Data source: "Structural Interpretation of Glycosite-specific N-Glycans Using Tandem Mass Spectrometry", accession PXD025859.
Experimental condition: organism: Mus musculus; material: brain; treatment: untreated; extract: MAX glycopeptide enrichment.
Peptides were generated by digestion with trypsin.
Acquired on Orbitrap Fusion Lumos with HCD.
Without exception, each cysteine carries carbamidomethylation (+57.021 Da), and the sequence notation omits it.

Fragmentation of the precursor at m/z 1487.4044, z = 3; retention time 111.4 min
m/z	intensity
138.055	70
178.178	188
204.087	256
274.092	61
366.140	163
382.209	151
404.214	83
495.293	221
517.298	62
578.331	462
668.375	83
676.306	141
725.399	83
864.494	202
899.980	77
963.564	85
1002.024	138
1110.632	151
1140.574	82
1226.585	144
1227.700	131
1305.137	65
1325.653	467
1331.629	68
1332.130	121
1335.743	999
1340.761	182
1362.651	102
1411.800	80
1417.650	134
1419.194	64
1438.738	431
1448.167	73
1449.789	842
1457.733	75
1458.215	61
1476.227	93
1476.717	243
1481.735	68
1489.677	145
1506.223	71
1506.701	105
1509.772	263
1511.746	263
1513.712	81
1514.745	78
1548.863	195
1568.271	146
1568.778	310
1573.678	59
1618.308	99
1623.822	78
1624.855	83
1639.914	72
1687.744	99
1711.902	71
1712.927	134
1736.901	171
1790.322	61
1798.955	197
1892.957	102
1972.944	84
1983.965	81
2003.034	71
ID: GQPVLT[Phospho]PPDQLVIANIDQSDFEGFSYVNPQFVHPILQSAV (98%)
PTMs: phosphorylation on T6
Monoisotopic mass: 4459.1777 Da
Error: +3.1 ppm
Precursor neutral mass: 4459.191 Da
Order not fixed by the main ion series: G1-V4, P7-L11, Q18-E22, G23-F24, S25-Y26, P29-Q30, H33-I35, Q37-V40
Fragment ions: 382.209 (b4), 404.214 (y4), 495.293 (b5), 517.298 (y5), 578.331 (b6-H3PO4), 668.375 (y12²⁺), 676.306 (b6), 725.399 (y13²⁺), 864.494 (y8), 899.980 (y16²⁺), 963.564 (y9), 1002.024 (y18²⁺), 1110.632 (y10), 1226.585 (b11), 1305.137 (y23²⁺), 1325.653 (b12), 1335.743 (y12), 1340.761 (b13-H3PO4), 1362.651 (y24²⁺), 1411.800 (b14-H3PO4), 1419.194 (y25²⁺), 1438.738 (b13), 1449.789 (y13), 1476.227 (y26²⁺), 1476.717 (y26²⁺ isotope), 1481.735 (precursor-NH3³⁺), 1509.772 (b14), 1511.746 (y27²⁺), 1548.863 (y14), 1568.271 (y28²⁺), 1568.778 (y28²⁺ isotope), 1623.822 (b15), 1736.901 (b16), 1798.955 (y16), 1892.957 (y34²⁺), 2003.034 (y18)